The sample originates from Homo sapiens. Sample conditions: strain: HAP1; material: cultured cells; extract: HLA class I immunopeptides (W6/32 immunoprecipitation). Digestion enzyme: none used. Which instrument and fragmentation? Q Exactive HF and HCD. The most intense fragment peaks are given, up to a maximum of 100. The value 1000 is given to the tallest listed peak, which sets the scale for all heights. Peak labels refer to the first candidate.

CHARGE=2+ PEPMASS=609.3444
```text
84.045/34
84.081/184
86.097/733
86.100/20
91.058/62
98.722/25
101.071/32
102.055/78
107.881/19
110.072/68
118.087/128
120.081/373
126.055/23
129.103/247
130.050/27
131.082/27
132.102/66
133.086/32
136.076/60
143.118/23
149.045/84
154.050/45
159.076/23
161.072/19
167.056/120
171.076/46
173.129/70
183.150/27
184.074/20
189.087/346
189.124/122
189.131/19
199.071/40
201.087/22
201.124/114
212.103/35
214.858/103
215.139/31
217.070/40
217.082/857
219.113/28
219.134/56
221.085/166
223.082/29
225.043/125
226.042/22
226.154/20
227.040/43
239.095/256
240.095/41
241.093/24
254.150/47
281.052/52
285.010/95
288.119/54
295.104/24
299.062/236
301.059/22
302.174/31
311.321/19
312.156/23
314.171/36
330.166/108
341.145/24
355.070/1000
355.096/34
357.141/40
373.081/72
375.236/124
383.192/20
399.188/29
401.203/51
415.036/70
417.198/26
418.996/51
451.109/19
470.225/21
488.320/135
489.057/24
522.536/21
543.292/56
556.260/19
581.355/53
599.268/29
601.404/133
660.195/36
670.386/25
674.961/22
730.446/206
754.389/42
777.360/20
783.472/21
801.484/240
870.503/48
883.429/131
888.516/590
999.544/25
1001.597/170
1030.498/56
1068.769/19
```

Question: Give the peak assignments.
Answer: [(132.102, "y1 +L"), (219.134, "y2 +S"), (375.236, "y3 +R"), (488.320, "y4 +I"), (601.404, "y5 +L"), (730.446, "y6 +E"), (801.484, "y7 +A"), (888.516, "y8 +S"), (1001.597, "y9 +I"), (217.082, "b2 +SE"), (330.166, "b3 +I"), (417.198, "b4 +S"), (999.544, "b9"), (201.124, "y2-H2O"), (783.472, "y7-H2O"), (870.503, "y8-H2O"), (199.071, "b2-H2O"), (312.156, "b3-H2O"), (399.188, "b4-H2O"), (470.225, "b5-H2O"), (599.268, "b6-H2O"), (189.087, "a2"), (302.174, "a3"), (131.082, "internal-SA-CO"), (159.076, "internal-SA"), (201.087, "internal-AE"), (288.119, "internal-SAE"), (314.171, "internal-AEL"), (401.203, "internal-EISA"), (84.045, "immonium E-H2O"), (86.097, "immonium L/I"), (102.055, "immonium E")]

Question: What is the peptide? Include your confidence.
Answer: SEISAELIRSL (99%)

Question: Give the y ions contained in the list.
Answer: y1, y2, y3, y4, y5, y6, y7, y8 and y9.